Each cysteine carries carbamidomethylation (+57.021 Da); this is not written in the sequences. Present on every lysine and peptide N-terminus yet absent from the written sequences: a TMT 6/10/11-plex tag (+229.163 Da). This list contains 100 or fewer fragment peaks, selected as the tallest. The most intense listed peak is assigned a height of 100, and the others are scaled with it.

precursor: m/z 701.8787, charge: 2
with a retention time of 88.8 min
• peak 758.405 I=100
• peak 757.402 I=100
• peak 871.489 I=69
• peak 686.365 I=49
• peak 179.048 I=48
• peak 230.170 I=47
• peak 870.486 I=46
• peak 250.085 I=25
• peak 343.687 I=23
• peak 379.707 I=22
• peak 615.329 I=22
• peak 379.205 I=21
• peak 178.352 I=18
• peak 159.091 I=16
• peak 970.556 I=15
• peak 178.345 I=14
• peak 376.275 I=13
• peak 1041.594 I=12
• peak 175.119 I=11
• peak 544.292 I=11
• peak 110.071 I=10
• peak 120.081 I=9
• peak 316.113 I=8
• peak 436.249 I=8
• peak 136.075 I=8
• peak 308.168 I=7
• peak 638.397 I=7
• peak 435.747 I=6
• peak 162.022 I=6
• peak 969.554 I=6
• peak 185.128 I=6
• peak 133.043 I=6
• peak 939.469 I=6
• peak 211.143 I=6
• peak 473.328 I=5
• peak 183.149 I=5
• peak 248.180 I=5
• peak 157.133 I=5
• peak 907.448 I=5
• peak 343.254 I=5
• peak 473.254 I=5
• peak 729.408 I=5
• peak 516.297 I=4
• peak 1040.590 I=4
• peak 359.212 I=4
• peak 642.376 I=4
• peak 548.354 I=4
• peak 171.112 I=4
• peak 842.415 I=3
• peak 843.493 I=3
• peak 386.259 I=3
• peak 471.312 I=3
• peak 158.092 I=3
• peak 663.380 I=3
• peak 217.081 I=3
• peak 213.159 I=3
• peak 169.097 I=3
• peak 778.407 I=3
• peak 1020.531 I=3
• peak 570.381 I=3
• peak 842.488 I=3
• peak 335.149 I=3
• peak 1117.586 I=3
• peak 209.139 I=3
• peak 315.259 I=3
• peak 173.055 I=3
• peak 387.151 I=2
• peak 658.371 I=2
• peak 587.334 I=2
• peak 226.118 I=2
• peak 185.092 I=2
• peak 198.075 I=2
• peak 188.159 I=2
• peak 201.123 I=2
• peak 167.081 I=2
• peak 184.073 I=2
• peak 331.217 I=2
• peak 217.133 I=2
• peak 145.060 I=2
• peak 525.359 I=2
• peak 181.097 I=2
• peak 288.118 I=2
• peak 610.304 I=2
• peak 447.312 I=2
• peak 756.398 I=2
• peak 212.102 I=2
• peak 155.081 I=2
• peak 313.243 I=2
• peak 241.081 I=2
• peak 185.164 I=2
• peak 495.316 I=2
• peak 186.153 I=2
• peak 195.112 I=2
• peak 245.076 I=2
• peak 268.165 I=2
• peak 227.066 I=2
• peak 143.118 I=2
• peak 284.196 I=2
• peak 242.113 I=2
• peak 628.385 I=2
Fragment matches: 179.05 y1 | 250.09 y2 | 359.21 b1 | 473.25 b2 | 544.29 b3 | 615.33 b4 | 686.37 b5 | 757.40 b6 | 870.49 b7 | 969.55 b8 | 1040.59 b9 | 331.22 a1 | 516.30 a3 | 587.33 a4 | 658.37 a5 | 729.41 a6 | 842.49 a7 | 284.20 internal ALV | 133.04 imm. C(cam) | 230.17 tag ion
First choice: ENAAAALVALAC - almost certain, 99%
Formula: C57[13C]4H104N15[15N]O19S
Mass error: -4.3 ppm
Explained intensity: 40%
Backbone bonds with an ion: 11 of 11
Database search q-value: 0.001
Neutral mass: 1401.743 Da
Residues whose order the peaks leave open: none

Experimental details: Species listed for the study: Homo sapiens and Mus musculus. Conditions of this sample: material: patient-derived xenograft tumor; clinical group: ER-positive breast cancer; fraction: 04. Protein digestion was performed with trypsin. The instrument in this experiment was LTQ Orbitrap; ions were fragmented by HCD.